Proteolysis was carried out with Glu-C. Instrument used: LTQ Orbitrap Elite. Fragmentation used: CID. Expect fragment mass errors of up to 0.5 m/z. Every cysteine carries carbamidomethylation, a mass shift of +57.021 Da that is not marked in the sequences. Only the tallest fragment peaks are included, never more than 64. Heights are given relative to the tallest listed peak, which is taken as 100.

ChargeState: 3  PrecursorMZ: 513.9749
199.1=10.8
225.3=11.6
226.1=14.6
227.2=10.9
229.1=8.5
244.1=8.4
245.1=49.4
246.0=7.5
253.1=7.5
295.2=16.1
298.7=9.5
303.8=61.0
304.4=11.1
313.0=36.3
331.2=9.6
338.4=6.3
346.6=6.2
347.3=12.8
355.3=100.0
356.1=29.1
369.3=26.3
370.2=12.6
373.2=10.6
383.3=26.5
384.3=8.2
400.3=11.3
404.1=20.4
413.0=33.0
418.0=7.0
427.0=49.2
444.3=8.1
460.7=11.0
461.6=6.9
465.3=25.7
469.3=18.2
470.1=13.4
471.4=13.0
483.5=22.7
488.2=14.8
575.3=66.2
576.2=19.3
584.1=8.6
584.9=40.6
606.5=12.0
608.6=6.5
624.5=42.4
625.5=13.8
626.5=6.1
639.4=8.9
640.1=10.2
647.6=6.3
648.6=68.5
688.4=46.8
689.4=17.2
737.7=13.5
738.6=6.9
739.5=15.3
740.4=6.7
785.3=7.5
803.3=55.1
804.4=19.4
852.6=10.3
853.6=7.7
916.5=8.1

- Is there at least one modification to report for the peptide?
  No modifications to list.

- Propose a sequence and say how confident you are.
  RILKLIDLSDKPE
Estimated confidence: confident

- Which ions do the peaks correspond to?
  355.3: a3, 648.6: b11++, 575.3: y5, 803.3: y7, 245.1: y2, 427.0: b7++, 688.4: y6, 624.5: b5, 584.9: b10++, 313.0: b5++, 383.3: b3, 369.3: b6++, 483.5: b8++, 804.4: y7 M+1, 576.2: y5 M+1, 689.4: y6 M+1, 488.2: y4, 625.5: b5 M+1, 373.2: y3, 852.6: b7, 639.4: b11-H2O++, 384.3: b3 M+1, 916.5: y8, 785.3: y7-H2O, 253.1: b2-NH3, 418.0: b7-H2O++

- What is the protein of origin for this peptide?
  Clathrin light chain (clc1, Q9USP6), residues 183 to 195.

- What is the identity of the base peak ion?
  At m/z 355.3: a3, corresponding to the first 3 residues (RIL), charge 1+, minus CO.

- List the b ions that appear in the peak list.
  b3, b5, b6, b7, b8, b10 and b11.